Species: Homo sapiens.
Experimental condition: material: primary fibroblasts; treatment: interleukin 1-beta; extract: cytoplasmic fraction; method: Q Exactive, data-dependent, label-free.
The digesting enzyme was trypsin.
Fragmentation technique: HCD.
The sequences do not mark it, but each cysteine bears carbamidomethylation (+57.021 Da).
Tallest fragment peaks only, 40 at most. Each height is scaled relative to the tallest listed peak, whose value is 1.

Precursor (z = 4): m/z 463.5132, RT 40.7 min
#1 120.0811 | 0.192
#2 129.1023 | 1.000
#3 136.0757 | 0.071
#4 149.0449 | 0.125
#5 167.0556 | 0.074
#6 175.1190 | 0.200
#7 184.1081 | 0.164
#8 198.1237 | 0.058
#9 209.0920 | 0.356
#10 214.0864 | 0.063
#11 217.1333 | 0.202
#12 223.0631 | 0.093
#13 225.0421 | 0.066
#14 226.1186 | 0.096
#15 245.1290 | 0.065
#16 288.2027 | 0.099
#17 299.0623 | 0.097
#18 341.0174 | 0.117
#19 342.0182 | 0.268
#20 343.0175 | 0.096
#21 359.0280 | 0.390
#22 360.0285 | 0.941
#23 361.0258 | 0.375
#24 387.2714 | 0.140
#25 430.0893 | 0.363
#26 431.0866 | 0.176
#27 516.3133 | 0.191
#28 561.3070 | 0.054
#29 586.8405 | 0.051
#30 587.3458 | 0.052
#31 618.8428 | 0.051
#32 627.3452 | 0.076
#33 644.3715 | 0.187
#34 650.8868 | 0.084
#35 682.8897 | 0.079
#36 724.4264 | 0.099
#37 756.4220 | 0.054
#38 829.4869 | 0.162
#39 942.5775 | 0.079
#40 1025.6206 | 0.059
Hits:
* NKPFKFM(ox)LGKQEVIR | 99%
Mods: oxidation on M7
Molecular formula: C85H139N23O21S
Bond coverage: 10 of 14
Measured neutral mass: 1850.024 Da
Residues the ladder does not order: N1-P3, F6-M7, G9-K10
Identified fragments:
#1 120.0811 | 0.192 <imm. F>
#2 129.1023 | 1.000 <?>
#3 136.0757 | 0.071 <?>
#4 149.0449 | 0.125 <?>
#5 167.0556 | 0.074 <?>
#6 175.1190 | 0.200 <y(1)>
#7 184.1081 | 0.164 <?>
#8 198.1237 | 0.058 <?>
#9 209.0920 | 0.356 <?>
#10 214.0864 | 0.063 <?>
#11 217.1333 | 0.202 <?>
#12 223.0631 | 0.093 <?>
#13 225.0421 | 0.066 <?>
#14 226.1186 | 0.096 <b(2)-NH3>
#15 245.1290 | 0.065 <?>
#16 288.2027 | 0.099 <y(2)>
#17 299.0623 | 0.097 <?>
#18 341.0174 | 0.117 <?>
#19 342.0182 | 0.268 <?>
#20 343.0175 | 0.096 <?>
#21 359.0280 | 0.390 <?>
#22 360.0285 | 0.941 <?>
#23 361.0258 | 0.375 <?>
#24 387.2714 | 0.140 <y(3)>
#25 430.0893 | 0.363 <?>
#26 431.0866 | 0.176 <?>
#27 516.3133 | 0.191 <y(4)>
#28 561.3070 | 0.054 <?>
#29 586.8405 | 0.051 <y(10)-CH4SO 2+>
#30 587.3458 | 0.052 <y(10)-CH4SO 2+ M+1>
#31 618.8428 | 0.051 <y(10) 2+>
#32 627.3452 | 0.076 <y(5)-NH3>
#33 644.3715 | 0.187 <y(5)>
#34 650.8868 | 0.084 <y(11)-CH4SO 2+>
#35 682.8897 | 0.079 <y(11) 2+>
#36 724.4264 | 0.099 <y(12)-CH4SO 2+>
#37 756.4220 | 0.054 <y(12) 2+>
#38 829.4869 | 0.162 <y(7)>
#39 942.5775 | 0.079 <y(8)>
#40 1025.6206 | 0.059 <?>